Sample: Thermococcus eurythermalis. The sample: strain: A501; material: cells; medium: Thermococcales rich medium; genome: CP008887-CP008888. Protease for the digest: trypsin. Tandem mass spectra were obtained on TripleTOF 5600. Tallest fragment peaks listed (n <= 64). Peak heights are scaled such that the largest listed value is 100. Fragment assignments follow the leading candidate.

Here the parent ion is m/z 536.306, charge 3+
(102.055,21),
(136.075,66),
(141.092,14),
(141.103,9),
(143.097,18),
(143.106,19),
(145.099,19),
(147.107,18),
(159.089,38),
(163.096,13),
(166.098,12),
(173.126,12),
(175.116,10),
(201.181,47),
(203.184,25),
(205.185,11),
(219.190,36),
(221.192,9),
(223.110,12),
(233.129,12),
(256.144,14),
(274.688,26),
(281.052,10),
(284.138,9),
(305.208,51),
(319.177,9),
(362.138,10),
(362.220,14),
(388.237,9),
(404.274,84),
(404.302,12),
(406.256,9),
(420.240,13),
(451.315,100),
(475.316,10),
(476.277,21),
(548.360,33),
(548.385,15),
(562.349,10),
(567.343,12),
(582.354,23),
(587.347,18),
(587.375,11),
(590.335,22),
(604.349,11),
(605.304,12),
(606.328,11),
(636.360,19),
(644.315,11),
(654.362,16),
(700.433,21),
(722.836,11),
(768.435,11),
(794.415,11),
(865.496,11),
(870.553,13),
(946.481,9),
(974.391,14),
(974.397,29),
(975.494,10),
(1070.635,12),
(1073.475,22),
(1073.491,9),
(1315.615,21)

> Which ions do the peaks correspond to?
102.055 → immonium E
175.116 → y1
404.274 → b1
562.349 → a3
587.347 → y5
590.335 → b3
700.433 → y6
794.415 → b5
870.553 → y8

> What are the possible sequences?
[iTRAQ8plex]-VGEM[Oxidation]GLIGEIIR
Match probability: 99%
Next best: -

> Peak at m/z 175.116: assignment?
That peak, m/z 175.116, is y1: the last residue (R), charge 1+.